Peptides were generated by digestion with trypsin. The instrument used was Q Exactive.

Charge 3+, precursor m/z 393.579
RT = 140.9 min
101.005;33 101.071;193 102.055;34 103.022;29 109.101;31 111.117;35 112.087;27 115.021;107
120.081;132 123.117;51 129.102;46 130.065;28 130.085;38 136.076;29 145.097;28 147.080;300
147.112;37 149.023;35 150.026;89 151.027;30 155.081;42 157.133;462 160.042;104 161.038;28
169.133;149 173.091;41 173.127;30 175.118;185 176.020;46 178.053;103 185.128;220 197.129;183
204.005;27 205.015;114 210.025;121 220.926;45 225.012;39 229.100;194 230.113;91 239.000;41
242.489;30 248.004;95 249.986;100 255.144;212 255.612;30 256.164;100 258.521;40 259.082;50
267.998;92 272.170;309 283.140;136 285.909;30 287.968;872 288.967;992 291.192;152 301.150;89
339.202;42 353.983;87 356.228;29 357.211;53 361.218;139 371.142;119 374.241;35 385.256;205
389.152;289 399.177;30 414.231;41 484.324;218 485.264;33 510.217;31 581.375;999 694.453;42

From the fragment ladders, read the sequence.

In neutral form, the 3+ precursor at m/z 393.579 has a mass of 1177.715 Da.

y ions: C-terminus first, starting mass water plus a proton (19.018):
y1 175.118: +156.100 = R
y2 272.170: +97.052 = P
y3 385.256: +113.086 = L/I
y4 484.324: +99.068 = V
y5 581.375: +97.051 = P
y6 694.453: +113.078 = L/I
Taking the last y ion from MH+ leaves 484.27 = a gap, left open

b ladder as read from the N-terminus, with a proton (1.007) as the base:
b2 185.128: +184.121 = perhaps A + L/I (order unknown)
b3 256.164: +71.036 = A
b4 357.211: +101.047 = T
b5 485.264: +128.053 = Q

Reading, N- to C-terminus: [gap 184.121]ATQLPVLPR (unresolved stretches are given as masses). Leu and Ile weigh the same, so both are written L.

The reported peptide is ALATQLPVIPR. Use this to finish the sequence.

AL accounts for the 184.121 gap (calc. 184.121).
Peptide mass: 1177.718 Da (calculated).

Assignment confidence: very strong, 99%
Matched peaks:
* 175.118 = y1+
* 272.170 = y2+
* 385.256 = y3+
* 484.324 = y4+
* 581.375 = y5+
* 291.192 = y5++
* 694.453 = y6+
* 185.128 = b2+
* 256.164 = b3+
* 357.211 = b4+
* 485.264 = b5+
* 255.144 = y2-NH3+
* 339.202 = b4-H2O+
* 157.133 = a2+
* 283.140 = internal ATQ-H2O
* 301.150 = internal ATQ
* 414.231 = internal LATQ
* 101.071 = immonium Q
* 112.087 = immonium R-NH3